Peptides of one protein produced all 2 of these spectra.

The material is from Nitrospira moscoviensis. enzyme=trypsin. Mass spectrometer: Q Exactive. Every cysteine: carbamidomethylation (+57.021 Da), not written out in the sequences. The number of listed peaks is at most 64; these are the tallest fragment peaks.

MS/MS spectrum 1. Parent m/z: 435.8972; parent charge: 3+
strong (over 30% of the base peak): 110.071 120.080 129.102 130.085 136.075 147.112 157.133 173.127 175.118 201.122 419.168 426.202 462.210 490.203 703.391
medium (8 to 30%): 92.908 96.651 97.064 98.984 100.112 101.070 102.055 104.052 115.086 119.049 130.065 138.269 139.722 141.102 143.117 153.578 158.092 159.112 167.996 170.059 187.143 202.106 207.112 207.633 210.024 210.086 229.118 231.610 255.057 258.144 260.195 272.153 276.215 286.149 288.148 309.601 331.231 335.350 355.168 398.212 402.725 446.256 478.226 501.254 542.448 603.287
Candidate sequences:
- M[+15.9949]RDAIGSLDALK (99%)
Peak identities: 104.052 immonium M | 129.102 y1-H2O | 130.085 y1-NH3 | 147.112 y1 | 210.086 b3++ | 258.144 int(IGS) | 260.195 y2 | 331.231 y3 | 355.168 b3-CH4SO | 419.168 b3 | 446.256 y4 | 462.210 a4 | 490.203 b4 | 603.287 b5 | 703.391 y7

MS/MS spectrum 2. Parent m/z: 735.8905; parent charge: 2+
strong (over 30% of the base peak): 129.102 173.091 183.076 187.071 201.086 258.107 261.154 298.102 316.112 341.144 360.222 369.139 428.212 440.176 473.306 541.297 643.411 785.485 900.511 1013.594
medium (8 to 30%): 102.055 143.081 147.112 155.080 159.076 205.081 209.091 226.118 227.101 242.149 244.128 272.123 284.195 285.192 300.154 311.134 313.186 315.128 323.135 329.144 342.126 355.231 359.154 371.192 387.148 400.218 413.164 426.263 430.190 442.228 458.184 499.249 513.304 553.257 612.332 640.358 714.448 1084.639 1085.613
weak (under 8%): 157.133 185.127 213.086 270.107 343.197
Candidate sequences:
- EADAALDAAGIIVNK (99%)
Peak identities: 102.055 a1 | 129.102 y1-H2O | 143.081 int(AA) | 147.112 y1 | 157.133 int(AL-CO) | 159.076 int(AD-CO) | 173.091 a2 | 183.076 b2-H2O | 185.127 int(AL) | 187.071 int(AD) | 201.086 b2 | 242.149 int(AGI) | 244.128 y2-NH3 | 258.107 int(ADA) | 261.154 y2 | 284.195 int(GII) | 298.102 b3-H2O | 300.154 int(ALD) | 313.186 int(AAGI) | 315.128 int(DAAG) | 316.112 b3 | 329.144 int(ADAA) | 343.197 y3-NH3 | 355.231 int(AGII) | 359.154 a4 | 360.222 y3 | 369.139 b4-H2O | 371.192 int(DAAL) | 387.148 b4 | 430.190 a5 | 440.176 b5-H2O | 458.184 b5 | 473.306 y4 | 553.257 b6-H2O | 643.411 y6 | 714.448 y7 | 785.485 y8 | 900.511 y9 | 1013.594 y10 | 1084.639 y11

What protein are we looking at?
Serine hydroxymethyltransferase (glyA, A0A0K2G6K8).

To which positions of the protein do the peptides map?
MRDAIGSLDALK (1-12), EADAALDAAGIIVNK (333-347).

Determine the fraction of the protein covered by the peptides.
Residue count: 27 covered of 420 total (6%).